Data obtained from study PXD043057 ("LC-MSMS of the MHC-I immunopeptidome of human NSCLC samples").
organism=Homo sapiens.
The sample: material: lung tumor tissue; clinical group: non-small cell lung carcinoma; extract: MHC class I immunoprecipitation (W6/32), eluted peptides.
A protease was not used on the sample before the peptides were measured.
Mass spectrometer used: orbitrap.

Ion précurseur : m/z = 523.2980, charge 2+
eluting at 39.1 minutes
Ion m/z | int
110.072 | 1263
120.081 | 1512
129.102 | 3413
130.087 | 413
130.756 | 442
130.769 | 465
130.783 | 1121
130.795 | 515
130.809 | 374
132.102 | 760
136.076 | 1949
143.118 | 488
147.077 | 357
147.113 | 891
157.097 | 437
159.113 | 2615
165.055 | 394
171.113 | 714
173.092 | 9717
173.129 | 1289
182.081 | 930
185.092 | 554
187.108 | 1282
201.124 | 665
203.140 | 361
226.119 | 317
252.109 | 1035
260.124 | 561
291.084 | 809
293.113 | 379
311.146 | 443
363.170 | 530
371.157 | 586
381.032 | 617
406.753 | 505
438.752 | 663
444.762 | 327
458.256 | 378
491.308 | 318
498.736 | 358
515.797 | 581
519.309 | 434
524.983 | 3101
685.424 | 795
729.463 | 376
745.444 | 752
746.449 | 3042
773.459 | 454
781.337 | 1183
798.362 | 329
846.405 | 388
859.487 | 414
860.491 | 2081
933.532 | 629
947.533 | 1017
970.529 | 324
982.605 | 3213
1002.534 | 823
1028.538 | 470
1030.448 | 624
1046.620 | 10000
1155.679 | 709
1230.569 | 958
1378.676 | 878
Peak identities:
* 129.102 = y1-H2O
* 159.113 = a2
* 187.108 = b2
* 147.113 = y1
* 745.444 = y7
* 859.487 = y8
* 130.087 = y1-NH3
Interpretation: SVNPSVTTIK
Match probability: 0.90
Elemental formula: C45H80N12O16
Calculated mass: 1044.5815 Da
Intensity explained: 13%
Bonds covered: 3 of 9
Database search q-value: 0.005
Species: Homo sapiens
Order taken from the database: S1-V2, P4-I9